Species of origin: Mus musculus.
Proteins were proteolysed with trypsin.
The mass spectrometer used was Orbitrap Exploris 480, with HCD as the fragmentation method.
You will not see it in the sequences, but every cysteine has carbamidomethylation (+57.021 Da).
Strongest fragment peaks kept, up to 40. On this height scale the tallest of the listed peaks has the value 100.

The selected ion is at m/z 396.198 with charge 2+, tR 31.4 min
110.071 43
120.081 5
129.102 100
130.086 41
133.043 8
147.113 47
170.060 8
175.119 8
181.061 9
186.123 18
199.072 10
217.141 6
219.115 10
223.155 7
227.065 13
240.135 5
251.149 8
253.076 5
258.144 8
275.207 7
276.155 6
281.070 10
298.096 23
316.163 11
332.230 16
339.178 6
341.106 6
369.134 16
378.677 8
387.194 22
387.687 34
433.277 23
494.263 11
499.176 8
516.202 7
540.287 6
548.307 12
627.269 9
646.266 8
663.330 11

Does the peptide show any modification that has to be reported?
Negative.

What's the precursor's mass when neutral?
The value is 790.381 Da, the product of (m/z − 1.00728) and 2.

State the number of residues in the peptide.
Length: 7 residues.

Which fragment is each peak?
{"y1 +K": 147.113, "y2 +K": 275.207, "y3 +G": 332.230, "y4 +T": 433.277, "y4^2": 217.141, "y5 +D": 548.307, "y6 +D": 663.330, "y1-H2O": 129.102, "y1-NH3": 130.086, "b2-NH3": 227.065, "b3-H2O": 341.106, "b5-H2O": 499.176, "b6-H2O": 627.269, "parent-H2O^2": 387.194, "parent-NH3^2": 387.687, "internal GK": 186.123}

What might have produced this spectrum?
QDDTGKK (very high, 99%)

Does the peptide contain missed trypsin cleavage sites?
1 left uncut: after K6.